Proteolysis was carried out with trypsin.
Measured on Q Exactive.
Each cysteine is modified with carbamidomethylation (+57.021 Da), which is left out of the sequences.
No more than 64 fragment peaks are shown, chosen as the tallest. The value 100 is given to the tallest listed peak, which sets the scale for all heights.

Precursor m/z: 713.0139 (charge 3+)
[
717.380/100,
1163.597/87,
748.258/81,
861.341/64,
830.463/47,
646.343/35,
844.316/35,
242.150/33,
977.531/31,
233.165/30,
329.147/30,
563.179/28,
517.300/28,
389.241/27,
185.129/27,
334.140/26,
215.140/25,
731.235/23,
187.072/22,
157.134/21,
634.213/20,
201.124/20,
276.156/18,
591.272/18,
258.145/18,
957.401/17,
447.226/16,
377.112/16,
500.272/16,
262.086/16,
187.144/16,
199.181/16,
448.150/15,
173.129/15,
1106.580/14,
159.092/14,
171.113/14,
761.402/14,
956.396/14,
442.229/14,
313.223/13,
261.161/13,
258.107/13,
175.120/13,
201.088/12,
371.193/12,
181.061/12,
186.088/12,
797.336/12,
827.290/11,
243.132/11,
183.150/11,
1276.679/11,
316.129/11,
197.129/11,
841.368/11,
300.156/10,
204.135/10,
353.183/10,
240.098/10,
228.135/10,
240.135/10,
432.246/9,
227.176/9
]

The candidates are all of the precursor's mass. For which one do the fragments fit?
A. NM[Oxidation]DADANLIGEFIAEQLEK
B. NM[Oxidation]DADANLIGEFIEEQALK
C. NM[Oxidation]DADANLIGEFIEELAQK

Answer: A

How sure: 99%
Labelled peaks: 276.156 y2; 389.241 y3; 517.300 y4; 646.343 y5; 717.380 y6; 830.463 y7; 977.531 y8; 1106.580 y9; 1163.597 y10; 1276.679 y11; 262.086 b2; 377.112 b3; 448.150 b4; 563.179 b5; 634.213 b6; 748.258 b7; 861.341 b8; 258.145 y2-H2O; 500.272 y4-NH3; 731.235 b7-NH3; 844.316 b8-NH3; 957.401 b9-NH3; 157.134 int. IA-CO; 171.113 int. IG; 185.129 int. IA; 186.088 int. AN; 187.072 int. DA; 199.181 int. LI-CO; 201.088 int. AE; 215.140 int. LE-CO; 227.176 int. LI; 228.135 int. NL; 233.165 int. FI-CO; 240.098 int. EQ-H2O; 242.150 int. QL; 243.132 int. LE; 258.107 int. EQ; 261.161 int. FI; 300.156 int. IGE; 316.129 int. GEF-H2O; 329.147 int. AEQ; 334.140 int. GEF; 353.183 int. EQL-H2O; 371.193 int. EQL; 442.229 int. IAEQ; 447.226 int. IGEF